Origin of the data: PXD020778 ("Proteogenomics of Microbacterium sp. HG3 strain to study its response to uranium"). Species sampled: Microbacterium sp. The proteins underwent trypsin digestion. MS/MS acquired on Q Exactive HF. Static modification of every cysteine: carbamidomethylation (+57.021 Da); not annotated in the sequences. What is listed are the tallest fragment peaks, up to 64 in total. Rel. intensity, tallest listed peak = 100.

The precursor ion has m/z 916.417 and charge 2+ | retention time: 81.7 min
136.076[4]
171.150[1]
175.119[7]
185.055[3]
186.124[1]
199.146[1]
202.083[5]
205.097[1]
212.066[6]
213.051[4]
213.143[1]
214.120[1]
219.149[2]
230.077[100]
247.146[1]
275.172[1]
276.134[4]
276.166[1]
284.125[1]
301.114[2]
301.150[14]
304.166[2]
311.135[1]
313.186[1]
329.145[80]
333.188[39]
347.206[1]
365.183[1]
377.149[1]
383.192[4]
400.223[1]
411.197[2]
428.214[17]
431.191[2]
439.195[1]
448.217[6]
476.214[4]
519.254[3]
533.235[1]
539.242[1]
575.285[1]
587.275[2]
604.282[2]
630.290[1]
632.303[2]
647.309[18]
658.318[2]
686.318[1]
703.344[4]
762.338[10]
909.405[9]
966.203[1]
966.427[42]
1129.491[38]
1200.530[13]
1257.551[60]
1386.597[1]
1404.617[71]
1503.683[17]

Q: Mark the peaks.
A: y1 +R = 175.12 | y2 +T = 276.17 | y3 +G = 333.19 | y4 +D = 448.22 | y5 +A = 519.25 | y6 +Q = 647.31 | y7 +D = 762.34 | y8 +F = 909.41 | y9 +G = 966.43 | y10 +Y = 1129.49 | y11 +A = 1200.53 | y12 +G = 1257.55 | y13 +F = 1404.62 | y14 +V = 1503.68 | b2 +DN = 230.08 | b3 +V = 329.15 | b4 +V = 428.21 | b5 +F = 575.29 | b6 +G = 632.30 | b7 +A = 703.34 | y4-NH3 = 431.19 | y6-NH3 = 630.29 | y13-H2O = 1386.60 | b2-H2O = 212.07 | b2-NH3 = 213.05 | b3-H2O = 311.14 | b7-NH3 = 686.32 | a2 = 202.08 | a3 = 301.15 | internal-VV-CO = 171.15 | internal-NV-CO = 186.12 | internal-VV = 199.15 | internal-FG = 205.10 | internal-NV = 214.12 | internal-VF-CO = 219.15 | internal-VF = 247.15 | internal-FGA = 276.13 | internal-VFG = 304.17 | internal-NVV = 313.19 | internal-FGAY = 439.20 | imm Y = 136.08

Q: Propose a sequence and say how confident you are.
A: DNVVFGAYGFDQADGTR
Estimated confidence: 99%